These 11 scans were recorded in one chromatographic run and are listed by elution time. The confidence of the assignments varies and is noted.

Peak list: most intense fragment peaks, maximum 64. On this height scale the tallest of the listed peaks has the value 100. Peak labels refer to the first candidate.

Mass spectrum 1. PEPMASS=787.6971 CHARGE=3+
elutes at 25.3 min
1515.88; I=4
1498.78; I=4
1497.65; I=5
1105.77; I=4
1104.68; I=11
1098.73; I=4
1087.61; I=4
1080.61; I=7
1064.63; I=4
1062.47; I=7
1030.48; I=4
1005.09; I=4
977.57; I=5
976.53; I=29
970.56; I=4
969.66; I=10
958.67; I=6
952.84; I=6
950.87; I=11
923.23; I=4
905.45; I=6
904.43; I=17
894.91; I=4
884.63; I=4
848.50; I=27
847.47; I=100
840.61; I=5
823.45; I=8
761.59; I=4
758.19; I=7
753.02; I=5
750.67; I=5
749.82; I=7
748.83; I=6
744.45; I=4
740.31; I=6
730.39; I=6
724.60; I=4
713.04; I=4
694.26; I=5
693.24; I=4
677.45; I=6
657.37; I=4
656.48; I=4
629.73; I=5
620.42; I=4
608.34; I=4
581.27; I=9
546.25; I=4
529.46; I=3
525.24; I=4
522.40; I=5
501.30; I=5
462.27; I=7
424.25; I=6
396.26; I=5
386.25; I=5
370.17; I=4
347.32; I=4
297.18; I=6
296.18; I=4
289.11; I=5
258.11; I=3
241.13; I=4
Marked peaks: 347.32 is y3+; 462.27 is y4+; 847.47 is y7+; 976.53 is y8+; 1104.68 is y9+; 761.59 is y12++; 840.61 is b7+; 969.66 is b8+; 758.19 is b12++; 950.87 is b15++; 1087.61 is y9-NH3+; 581.27 is b5-NH3+; 1080.61 is b9-NH3+; 848.50 is y7+ iso1; 970.56 is b8+ iso1; 977.57 is y8+ iso1; 1105.77 is y9+ iso1
Possible identities:
#1 QK[Carbamidomethyl]VGQLEEQC[Carbamidomethyl]QEPC[Carbamidomethyl]QDTVK, very low
#2 [Carbamidomethyl]-QKVGQLEEQC[Carbamidomethyl]QEPC[Carbamidomethyl]QDTVK, very low
Localization is not certain.

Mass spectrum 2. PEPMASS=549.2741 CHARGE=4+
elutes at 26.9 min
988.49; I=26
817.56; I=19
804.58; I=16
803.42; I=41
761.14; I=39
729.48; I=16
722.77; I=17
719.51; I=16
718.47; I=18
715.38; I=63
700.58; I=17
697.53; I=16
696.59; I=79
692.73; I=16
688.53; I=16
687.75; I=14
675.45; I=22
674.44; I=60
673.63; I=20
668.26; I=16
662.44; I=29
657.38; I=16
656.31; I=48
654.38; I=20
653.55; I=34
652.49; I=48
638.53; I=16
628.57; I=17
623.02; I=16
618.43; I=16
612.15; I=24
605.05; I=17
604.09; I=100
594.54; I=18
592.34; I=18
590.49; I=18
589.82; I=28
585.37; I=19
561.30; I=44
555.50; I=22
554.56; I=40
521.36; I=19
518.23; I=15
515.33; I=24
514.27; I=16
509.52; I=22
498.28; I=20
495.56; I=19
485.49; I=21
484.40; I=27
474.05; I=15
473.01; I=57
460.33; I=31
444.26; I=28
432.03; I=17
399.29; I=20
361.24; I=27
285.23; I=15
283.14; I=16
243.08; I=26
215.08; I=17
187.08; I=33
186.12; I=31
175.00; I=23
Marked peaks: none made
Possible identities: none found

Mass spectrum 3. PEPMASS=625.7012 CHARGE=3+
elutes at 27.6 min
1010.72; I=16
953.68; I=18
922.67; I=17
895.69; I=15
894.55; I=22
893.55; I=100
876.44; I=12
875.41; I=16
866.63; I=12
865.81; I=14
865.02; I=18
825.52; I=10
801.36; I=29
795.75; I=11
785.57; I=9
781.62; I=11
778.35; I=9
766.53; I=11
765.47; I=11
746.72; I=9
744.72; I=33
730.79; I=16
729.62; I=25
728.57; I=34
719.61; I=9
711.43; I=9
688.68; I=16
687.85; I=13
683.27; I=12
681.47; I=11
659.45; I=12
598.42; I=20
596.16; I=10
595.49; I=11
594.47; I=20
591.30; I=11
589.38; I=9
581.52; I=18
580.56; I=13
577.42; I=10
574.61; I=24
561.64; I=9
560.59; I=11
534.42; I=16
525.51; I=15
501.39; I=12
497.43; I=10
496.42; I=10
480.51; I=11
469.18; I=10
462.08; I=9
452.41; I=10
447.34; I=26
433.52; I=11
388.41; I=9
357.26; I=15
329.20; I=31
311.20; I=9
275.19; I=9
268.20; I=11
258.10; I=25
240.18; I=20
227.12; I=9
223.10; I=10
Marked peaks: 275.19 is y2+; 388.41 is y3+; 501.39 is y4+; 728.57 is y6+; 922.67 is y7+; 462.08 is y7++; 746.72 is y12++; 825.52 is b7+; 953.68 is b8+; 574.61 is b9++; 744.72 is b12++; 801.36 is b13++; 865.02 is b14++; 598.42 is y5-NH3+ or a5+
Possible identities:
#1 RKVIEQAQH[Carbamidomethyl]INLLQK, moderate

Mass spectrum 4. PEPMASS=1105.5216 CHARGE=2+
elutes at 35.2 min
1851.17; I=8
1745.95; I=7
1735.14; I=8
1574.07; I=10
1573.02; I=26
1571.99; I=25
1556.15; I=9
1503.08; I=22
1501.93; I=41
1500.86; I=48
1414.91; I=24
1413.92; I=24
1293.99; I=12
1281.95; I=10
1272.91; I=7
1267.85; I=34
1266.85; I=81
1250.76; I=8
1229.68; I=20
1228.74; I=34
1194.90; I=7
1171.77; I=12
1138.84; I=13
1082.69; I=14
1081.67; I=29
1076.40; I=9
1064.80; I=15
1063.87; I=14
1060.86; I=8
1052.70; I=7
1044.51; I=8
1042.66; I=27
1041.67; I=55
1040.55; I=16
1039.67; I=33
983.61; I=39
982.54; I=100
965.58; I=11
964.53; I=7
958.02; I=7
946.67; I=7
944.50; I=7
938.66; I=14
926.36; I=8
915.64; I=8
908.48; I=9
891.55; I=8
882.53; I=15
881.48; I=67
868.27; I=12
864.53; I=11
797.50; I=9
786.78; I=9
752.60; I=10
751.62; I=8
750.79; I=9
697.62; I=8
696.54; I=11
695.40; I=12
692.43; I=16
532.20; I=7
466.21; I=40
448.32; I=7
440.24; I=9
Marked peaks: 466.21 is y3+; 695.40 is y5+; 881.48 is y7+; 982.54 is y8+; 1081.67 is y9+; 1266.85 is y10+; 1413.92 is y11+; 1500.86 is y12+; 1571.99 is y13+; 786.78 is y13++; 1735.14 is y14+; 868.27 is y14++; 797.50 is b8+; 944.50 is b9+; 1228.74 is b11+; 864.53 is y7-NH3+; 964.53 is y8-H2O+; 965.58 is y8-NH3+; 692.43 is b7-H2O+; 882.53 is y7+ iso1; 983.61 is y8+ iso1; 1082.69 is y9+ iso1; 1229.68 is b11+ iso1; 1267.85 is y10+ iso1; 1414.91 is y11+ iso1; 1501.93 is y12+ iso1; 1573.02 is y13+ iso1
Possible identities:
#1 TSTADYASFK[Carbamidomethyl]VTGENDKYR, moderate

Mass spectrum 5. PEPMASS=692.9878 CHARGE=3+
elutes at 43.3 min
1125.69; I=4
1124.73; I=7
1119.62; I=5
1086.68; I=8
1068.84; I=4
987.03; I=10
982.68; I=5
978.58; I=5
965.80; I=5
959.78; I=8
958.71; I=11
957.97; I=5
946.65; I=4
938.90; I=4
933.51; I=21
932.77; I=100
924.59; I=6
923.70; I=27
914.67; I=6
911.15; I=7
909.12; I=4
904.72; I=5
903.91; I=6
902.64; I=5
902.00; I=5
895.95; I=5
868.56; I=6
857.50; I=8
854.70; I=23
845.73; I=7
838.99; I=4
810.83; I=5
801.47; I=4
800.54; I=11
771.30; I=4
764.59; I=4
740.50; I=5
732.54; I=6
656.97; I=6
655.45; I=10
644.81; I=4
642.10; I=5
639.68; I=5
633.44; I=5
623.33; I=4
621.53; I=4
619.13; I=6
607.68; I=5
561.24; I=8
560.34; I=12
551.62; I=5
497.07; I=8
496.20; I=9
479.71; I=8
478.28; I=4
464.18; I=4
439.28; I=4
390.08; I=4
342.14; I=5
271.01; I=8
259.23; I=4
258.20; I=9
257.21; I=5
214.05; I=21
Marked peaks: 633.44 is y5+; 732.54 is y6+; 958.71 is y8+; 479.71 is y8++; 1086.68 is y9+; 810.83 is y13++; 854.70 is y14++; 903.91 is y15++; 932.77 is y16++; 214.05 is b2+; 271.01 is b3+; 496.20 is b9++; 1119.62 is b10+; 560.34 is b10++; 902.00 is b16++; 257.21 is y2-H2O+; 258.20 is y2-NH3+; 923.70 is y16-H2O++; 439.28 is b5-H2O+; 655.45 is y17+++ or y11++; 959.78 is y8+ iso1
Possible identities:
#1 NVGVSFYADKPEVTQEQK with a calcium ion in place of two protons (+37.947 Da) (unlocalised), high

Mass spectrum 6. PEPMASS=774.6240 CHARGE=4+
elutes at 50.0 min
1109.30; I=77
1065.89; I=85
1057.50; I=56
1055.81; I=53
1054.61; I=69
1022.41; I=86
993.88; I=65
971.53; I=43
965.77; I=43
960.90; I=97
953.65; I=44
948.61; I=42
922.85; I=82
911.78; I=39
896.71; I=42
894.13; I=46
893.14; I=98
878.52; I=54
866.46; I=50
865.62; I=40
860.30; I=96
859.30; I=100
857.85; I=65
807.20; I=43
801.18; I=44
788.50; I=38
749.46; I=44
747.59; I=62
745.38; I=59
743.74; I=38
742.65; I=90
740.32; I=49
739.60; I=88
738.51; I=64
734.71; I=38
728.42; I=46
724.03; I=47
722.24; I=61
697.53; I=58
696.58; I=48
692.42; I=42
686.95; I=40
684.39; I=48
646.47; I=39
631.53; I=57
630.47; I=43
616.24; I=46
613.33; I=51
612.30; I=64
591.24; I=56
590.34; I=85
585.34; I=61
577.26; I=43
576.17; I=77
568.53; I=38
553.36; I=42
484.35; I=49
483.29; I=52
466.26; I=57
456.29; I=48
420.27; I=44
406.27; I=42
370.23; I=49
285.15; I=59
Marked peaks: 466.26 is y3+; 953.65 is y8+; 1054.61 is y9+; 807.20 is y14++; 993.88 is y18++; 1065.89 is y20++; 878.52 is b8+; 971.53 is b19++; 1109.30 is y21++ or b11+; 1055.81 is y9+ iso1
Possible identities:
#1 SENGLEFTSSGSANTETTKVTGSLETKYR picked at isotope +1, very low
#2 SENGLEFTSSGSAN[Deamidated]TETTKVTGSLETKYR, very low
#3 SEN[Deamidated]GLEFTSSGSANTETTKVTGSLETKYR, very low

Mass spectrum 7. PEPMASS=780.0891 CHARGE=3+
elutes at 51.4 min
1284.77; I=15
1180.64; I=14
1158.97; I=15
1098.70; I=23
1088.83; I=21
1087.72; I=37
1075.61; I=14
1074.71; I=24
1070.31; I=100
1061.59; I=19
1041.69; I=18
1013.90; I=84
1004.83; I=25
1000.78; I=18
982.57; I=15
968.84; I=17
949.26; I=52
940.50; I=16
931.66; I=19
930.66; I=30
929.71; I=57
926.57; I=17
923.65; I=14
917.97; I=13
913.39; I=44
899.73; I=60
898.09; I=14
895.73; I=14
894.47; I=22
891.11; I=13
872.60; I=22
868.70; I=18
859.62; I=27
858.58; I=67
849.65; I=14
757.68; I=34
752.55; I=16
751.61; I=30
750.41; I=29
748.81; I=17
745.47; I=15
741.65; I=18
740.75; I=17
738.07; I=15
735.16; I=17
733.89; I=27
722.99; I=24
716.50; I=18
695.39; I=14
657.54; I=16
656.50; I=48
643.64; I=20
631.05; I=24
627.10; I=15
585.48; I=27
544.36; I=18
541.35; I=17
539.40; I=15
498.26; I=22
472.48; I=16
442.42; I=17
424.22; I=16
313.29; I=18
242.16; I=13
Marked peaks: 472.48 is y4+; 585.48 is y5+; 656.50 is y6+; 757.68 is y7+; 858.58 is y8+; 929.71 is y9+; 1000.78 is y10+; 1087.72 is y11+; 544.36 is y11++; 722.99 is y15++; 899.73 is y18++; 949.26 is y19++; 1013.90 is y20++; 1070.31 is y21++; 313.29 is b3+; 442.42 is b4+; 541.35 is b5+; 894.47 is b8+; 1180.64 is b11+; 868.70 is b18-H2O++; 657.54 is y6+ iso1; 859.62 is y8+ iso1; 930.66 is y9+ iso1; 1088.83 is y11+ iso1
Possible identities:
#1 AKIEVSEDGTKASAATTAILIAR and a sodium ion in place of a proton (+21.982 Da), position not fixed by the fragments, high

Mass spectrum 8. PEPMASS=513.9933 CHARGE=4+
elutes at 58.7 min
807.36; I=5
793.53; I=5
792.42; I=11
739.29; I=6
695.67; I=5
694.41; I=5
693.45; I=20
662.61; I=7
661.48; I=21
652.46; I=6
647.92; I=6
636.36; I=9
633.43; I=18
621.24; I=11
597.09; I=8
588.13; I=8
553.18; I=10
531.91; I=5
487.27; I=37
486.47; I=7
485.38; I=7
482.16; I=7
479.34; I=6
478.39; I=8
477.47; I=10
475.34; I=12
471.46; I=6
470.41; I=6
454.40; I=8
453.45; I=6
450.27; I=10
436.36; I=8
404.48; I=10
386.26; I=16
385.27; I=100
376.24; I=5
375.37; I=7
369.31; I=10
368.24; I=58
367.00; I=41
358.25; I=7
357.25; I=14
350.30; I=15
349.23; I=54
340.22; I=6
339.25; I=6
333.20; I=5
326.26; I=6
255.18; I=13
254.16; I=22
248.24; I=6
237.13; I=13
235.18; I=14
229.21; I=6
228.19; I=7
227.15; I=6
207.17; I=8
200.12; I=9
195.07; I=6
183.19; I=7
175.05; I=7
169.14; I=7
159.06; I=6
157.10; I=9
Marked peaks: 248.24 is y2+; 633.43 is y5+; 367.00 is y6++; 553.18 is y10++; 228.19 is b2+; 357.25 is b3+; 454.40 is b4+; 621.24 is b5+; 807.36 is b6+; 597.09 is b11++; 661.48 is b12++; 487.27 is y4-H2O+; 340.22 is b3-NH3+; 436.36 is b4-H2O+; 200.12 is a2+; 159.06 is imm(W)
Possible identities:
#1 NLEPEWAAAATEVKEQTK + a calcium ion in place of two protons (+37.947 Da) (site open), high

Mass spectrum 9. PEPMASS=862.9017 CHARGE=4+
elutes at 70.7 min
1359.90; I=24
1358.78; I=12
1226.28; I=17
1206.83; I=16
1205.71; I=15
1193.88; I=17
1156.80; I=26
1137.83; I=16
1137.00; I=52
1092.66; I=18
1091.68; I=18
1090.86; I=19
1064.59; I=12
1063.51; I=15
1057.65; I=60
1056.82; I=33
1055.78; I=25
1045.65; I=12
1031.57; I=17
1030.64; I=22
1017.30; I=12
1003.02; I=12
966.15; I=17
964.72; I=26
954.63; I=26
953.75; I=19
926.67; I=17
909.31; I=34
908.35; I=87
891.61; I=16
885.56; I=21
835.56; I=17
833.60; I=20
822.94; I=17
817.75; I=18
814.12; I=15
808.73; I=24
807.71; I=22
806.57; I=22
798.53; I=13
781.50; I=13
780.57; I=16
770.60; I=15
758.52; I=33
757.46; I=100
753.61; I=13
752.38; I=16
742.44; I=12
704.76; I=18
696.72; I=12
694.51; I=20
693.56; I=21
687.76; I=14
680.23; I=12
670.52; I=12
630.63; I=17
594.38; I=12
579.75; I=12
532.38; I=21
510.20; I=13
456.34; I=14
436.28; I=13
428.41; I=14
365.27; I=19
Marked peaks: 757.46 is y6+; 885.56 is y7+; 1055.78 is y9+; 1156.80 is y10+; 814.12 is y13++; 908.35 is y15++; 964.72 is y16++; 1137.00 is y19++; 926.67 is b8+; 1063.51 is b9+; 532.38 is b9++; 594.38 is b6-H2O+; 798.53 is b7+ or b20+++; 817.75 is b14++ or b21+++; 758.52 is y6+ iso1; 1064.59 is b9+ iso1
Possible identities:
#1 EGSSHNWQHITDQIGMFC[Carbamidomethyl]YTGLKPEQVER picked at isotope +1, high

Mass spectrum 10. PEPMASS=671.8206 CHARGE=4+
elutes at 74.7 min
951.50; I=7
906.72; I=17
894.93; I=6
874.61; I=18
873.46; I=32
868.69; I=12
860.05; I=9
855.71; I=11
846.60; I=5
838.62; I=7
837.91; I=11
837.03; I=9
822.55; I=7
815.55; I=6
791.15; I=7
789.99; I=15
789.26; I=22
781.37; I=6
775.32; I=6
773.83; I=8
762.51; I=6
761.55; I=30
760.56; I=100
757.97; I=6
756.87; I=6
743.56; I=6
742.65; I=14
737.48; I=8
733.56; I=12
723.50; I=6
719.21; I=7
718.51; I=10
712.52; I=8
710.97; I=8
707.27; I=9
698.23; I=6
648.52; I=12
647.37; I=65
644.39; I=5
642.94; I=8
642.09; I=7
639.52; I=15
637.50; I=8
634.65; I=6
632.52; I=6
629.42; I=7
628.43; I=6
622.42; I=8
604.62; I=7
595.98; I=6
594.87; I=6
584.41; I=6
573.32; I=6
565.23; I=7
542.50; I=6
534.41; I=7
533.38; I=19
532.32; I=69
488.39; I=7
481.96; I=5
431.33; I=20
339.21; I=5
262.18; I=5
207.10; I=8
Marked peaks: none made
Possible identities: none found

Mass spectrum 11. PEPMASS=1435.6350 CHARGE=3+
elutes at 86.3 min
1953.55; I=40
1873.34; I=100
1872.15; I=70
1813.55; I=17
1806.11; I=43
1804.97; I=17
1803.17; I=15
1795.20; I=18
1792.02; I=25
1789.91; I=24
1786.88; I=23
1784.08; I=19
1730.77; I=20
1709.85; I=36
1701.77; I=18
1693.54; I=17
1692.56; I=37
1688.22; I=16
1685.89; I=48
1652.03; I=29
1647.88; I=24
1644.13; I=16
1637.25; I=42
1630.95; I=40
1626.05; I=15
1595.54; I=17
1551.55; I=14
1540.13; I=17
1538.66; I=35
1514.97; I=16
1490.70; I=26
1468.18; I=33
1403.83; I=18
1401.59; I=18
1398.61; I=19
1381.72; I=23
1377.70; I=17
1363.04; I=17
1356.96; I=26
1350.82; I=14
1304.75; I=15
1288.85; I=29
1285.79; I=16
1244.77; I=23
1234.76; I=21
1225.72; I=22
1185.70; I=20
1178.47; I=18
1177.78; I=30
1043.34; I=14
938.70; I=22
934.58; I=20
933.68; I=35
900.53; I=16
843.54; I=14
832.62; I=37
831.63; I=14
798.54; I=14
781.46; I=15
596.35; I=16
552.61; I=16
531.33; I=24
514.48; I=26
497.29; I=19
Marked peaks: 531.33 is y4+; 832.62 is y7+; 933.68 is y8+; 1538.66 is y13+; 1685.89 is y14+; 843.54 is y14++; 1872.15 is y16+; 1630.95 is b13+; 514.48 is y4-NH3+; 1784.08 is y15-NH3+; 934.58 is y8+ iso1; 1873.34 is y16+ iso1
Possible identities:
#1 DNC[Carbamidomethyl]C[Carbamidomethyl]ILDERFGSYC[Carbamidomethyl]PTTC[Propionamide]GIADFLSNYQTSVDKDLR, very low

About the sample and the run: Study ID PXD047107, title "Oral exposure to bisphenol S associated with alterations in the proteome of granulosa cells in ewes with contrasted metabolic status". The sample material stems from Ovis aries. Sample conditions: strain: Ile-de-France; material: granulosa cells from preovulatory follicles; fraction: gel band 3. The protein sample was treated with trypsin for digestion. Instrument of acquisition: LTQ Orbitrap Velos. MS2 resolution: low (0.5 m/z tolerance).